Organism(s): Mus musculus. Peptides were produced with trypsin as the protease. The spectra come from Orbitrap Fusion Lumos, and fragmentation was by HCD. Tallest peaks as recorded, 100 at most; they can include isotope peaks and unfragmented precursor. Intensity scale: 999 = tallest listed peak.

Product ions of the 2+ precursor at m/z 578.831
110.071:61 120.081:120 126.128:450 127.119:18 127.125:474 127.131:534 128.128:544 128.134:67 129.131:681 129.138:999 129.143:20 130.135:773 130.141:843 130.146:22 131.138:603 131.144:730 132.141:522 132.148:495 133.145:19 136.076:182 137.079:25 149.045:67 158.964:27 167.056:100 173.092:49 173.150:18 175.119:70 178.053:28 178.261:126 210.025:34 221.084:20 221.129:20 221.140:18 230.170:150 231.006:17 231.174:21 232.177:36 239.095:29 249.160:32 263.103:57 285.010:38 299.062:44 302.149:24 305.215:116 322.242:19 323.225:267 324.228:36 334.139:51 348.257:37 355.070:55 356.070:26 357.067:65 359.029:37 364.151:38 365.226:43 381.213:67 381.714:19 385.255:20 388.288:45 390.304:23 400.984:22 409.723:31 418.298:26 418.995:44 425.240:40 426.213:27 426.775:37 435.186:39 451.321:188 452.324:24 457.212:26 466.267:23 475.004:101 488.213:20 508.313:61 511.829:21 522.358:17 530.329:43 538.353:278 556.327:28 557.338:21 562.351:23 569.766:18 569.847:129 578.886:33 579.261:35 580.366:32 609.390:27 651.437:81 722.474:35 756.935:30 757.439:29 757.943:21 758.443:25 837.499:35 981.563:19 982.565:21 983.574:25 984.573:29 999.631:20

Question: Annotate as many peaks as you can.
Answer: 451.321 = y1+ +K(tmtpro), 538.353 = y2+ +S, 651.437 = y3+ +I, 722.474 = y4+ +A, 837.499 = y5+ +D, 984.573 = y6+ +F, 173.092 = b2+ +AT, 435.186 = b4+ +FD, 302.149 = b3-H2O+, 488.213 = b5-H2O+, 334.139 = int(FDA), 364.151 = int(TFD), 120.081 = Imm-F, 305.215 = tag ion, 126.128 = reporter, 127.119 = reporter, 127.125 = reporter, 127.131 = reporter, 128.128 = reporter, 128.134 = reporter, 129.131 = reporter, 129.138 = reporter, 129.143 = reporter, 130.135 = reporter, 130.141 = reporter, 130.146 = reporter, 131.138 = reporter, 131.144 = reporter, 132.141 = reporter, 132.148 = reporter, 133.145 = reporter, 452.324 = y1+ iso1

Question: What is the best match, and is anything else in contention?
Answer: ATFDAISK(tmtpro) (0.99)

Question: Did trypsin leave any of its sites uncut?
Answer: None.

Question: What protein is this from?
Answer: Small ribosomal subunit protein uS5 (Rps2, P25444), residues 239 to 246; number of other genes with the same peptide: 1.

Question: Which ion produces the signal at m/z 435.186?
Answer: Peak at m/z 435.186, assigned b4+: the first 4 residues (ATFD), charge 1+.

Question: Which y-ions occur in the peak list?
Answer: y1, y2, y3, y4, y5 and y6.